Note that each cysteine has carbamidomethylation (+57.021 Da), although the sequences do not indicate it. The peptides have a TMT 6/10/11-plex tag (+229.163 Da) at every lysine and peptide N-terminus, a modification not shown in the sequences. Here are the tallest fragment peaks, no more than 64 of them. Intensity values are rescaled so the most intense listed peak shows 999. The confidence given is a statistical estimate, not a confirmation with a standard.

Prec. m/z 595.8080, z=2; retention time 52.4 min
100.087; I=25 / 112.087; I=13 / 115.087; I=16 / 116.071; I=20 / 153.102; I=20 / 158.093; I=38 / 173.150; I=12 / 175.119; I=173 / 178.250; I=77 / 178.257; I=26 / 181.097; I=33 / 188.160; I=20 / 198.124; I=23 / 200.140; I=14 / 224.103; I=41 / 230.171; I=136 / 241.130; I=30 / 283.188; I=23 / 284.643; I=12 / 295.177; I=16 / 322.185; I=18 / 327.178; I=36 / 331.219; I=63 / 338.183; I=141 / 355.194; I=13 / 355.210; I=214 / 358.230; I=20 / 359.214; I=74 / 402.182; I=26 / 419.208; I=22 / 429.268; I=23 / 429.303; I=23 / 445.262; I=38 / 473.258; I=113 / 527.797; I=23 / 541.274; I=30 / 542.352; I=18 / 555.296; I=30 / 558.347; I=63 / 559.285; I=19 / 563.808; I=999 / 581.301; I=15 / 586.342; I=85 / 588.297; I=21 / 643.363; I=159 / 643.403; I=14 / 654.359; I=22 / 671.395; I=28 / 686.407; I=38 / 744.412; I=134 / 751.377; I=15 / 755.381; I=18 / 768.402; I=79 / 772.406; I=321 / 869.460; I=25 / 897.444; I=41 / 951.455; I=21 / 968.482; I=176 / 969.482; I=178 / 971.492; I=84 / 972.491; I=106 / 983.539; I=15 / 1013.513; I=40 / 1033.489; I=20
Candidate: ENLGEPM[Oxidation]R 0.99
PTMs: oxidation on M7
Formula: C46[13C]4H84N13[15N]O17S
Theoretical neutral mass: 1189.5964 Da
Mass error: +4.2 ppm
Matched intensity: 64%
Precursor neutral mass: 1189.601 Da
Peaks accounted for: 112.087 = R-NH3 immonium, 158.093 = y1-NH3+, 175.119 = y1+, 230.171 = intact tag, 331.219 = a1+, 355.210 = y3-CH4SO+, 359.214 = b1+, 402.182 = y3-NH3+, 419.208 = y3+, 445.262 = a2+, 473.258 = b2+, 541.274 = y5-CH4SO+, 558.347 = a3+, 563.808 = precursor-CH4SO++, 586.342 = b3+, 643.363 = b4+, 654.359 = y6-CH4SO+, 744.412 = a5+, 755.381 = b5-NH3+, 768.402 = y7-CH4SO+, 772.406 = b5+, 869.460 = b6+

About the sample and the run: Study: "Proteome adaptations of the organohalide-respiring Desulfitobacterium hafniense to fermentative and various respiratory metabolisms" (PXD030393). Species: Desulfitobacterium hafniense DCB-2. Recorded for this sample: strain: DCB-2; material: cells; extract: OFF-Gel peptide fraction; fraction: 01. Protein digestion was performed with trypsin. Instrument = Orbitrap Fusion Lumos; fragmentation = HCD.